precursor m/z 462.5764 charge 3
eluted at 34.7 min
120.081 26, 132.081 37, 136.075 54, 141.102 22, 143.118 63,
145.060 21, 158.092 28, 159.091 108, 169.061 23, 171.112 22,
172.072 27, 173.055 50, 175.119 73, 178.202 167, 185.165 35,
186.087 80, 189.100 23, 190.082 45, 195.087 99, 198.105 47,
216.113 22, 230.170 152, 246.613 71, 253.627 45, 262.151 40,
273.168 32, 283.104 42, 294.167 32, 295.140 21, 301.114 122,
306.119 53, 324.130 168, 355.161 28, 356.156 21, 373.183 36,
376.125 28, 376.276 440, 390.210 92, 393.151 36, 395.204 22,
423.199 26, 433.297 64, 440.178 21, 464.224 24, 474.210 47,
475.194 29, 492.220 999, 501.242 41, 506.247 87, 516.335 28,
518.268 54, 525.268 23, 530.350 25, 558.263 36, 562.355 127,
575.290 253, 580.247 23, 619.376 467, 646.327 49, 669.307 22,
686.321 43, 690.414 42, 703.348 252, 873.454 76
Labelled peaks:
175.119: y1 +R
262.151: y2 +S
390.210: y3 +Q
518.268: y4 +Q
575.290: y5 +G
646.327: y6 +A
703.348: y7 +G
873.454: y9 +GI
173.055: b2 +DG
301.114: b3 +Q
158.092: y1-NH3
373.183: y3-NH3
501.242: y4-NH3
558.263: y5-NH3
686.321: y7-NH3
283.104: b3-H2O
145.060: a2
186.087: int GAG
Likeliest peptide: DGQVIGIGAGQQSR [99%]
PTMs: none; Formula: C56H96N20O21; Theoretical neutral mass: 1384.7059 Da; Backbone bonds with an ion: 10 of 13; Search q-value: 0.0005; Protein: Bifunctional purine biosynthesis protein ATIC (Atic, Q9CWJ9); Position in protein: 438-451; Species: Mus musculus; Residues the ladder does not order: D1-G2, V4-I5, G6-I7

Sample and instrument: The sample is from Mus musculus. Experimental condition: run type: fraction series; material: liver; genotype: Hlcs floxed; time: 24 h fasted; tmt mix: eGFP-injected control and iCre-injected Hlcs liver knockout; fraction: 20. Proteins were digested with trypsin. These are HCD spectra acquired on Orbitrap Fusion Lumos.